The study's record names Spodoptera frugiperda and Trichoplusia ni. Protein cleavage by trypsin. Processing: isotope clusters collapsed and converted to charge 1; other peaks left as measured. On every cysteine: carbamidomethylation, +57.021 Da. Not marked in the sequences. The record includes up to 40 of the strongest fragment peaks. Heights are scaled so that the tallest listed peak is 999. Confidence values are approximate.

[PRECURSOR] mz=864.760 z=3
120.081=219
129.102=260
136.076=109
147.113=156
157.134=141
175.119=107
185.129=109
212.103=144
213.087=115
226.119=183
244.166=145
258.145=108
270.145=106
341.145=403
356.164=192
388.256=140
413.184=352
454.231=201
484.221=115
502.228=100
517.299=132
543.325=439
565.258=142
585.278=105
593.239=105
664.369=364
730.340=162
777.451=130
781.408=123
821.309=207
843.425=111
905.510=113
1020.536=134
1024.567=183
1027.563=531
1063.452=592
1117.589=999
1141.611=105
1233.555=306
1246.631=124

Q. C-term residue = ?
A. K (lysine).

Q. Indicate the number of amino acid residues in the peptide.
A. 22 residues long.

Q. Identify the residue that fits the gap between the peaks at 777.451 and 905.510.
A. That is a gap of 128.059, so it matches glutamine (Q) (residue mass 128.059).

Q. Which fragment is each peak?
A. {"147.11": "y1+", "388.26": "y3+", "517.30": "y4+", "664.37": "y5+", "777.45": "y6+", "905.51": "y7+", "1020.54": "y8+", "1117.59": "y9+", "1246.63": "y10+", "585.28": "b5+", "1063.45": "b9+", "1233.56": "b11+", "129.10": "y1-H2O+", "258.15": "y2-NH3+", "226.12": "b2-NH3+", "157.13": "AL-CO internal", "185.13": "AL internal", "212.10": "PN internal", "213.09": "PD internal", "341.15": "PDQ internal", "454.23": "PDQI internal", "730.34": "PDQIFE internal", "120.08": "imm F"}

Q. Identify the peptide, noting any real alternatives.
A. NKPNMTFDDVALEPDQIFELQK, confident, 99%

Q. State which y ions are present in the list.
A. y1, y3, y4, y5, y6, y7, y8, y9 and y10.

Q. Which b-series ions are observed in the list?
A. b5, b9 and b11.